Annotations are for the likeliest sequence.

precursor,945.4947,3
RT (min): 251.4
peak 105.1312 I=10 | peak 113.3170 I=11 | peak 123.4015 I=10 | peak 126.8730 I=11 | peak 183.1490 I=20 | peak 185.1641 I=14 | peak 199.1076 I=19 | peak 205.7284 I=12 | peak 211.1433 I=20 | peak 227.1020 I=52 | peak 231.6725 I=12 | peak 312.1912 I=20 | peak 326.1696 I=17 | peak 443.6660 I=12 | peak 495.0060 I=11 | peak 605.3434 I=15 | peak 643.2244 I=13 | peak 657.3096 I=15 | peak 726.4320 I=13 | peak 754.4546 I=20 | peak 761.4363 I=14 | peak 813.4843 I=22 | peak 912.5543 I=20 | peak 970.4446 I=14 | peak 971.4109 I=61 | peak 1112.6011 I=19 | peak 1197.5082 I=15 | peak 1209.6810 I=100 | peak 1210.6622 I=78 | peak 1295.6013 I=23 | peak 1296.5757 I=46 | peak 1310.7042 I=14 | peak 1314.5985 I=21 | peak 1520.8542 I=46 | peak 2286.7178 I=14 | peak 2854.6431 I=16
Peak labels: 813.4843 y7, 912.5543 y8 +V, 1209.6810 y11 +PEA, 605.3434 y11 2+, 1520.8542 y14 +PLT, 657.3096 b12 2+, 211.1433 y2-H2O, 970.4446 b9-H2O, 971.4109 b9-NH3, 1197.5082 b11-NH3, 1295.6013 b12-H2O, 1296.5757 b12-NH3, 199.1076 int. TP, 227.1020 int. PE, 312.1912 int. PLT, 326.1696 int. VPE
Sequences that fit:
* QPENHPEGVPEVPLTPEAVSVELRPL picked at isotope +1: tentative

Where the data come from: Organism: Homo sapiens. Fragmentation type: HCD.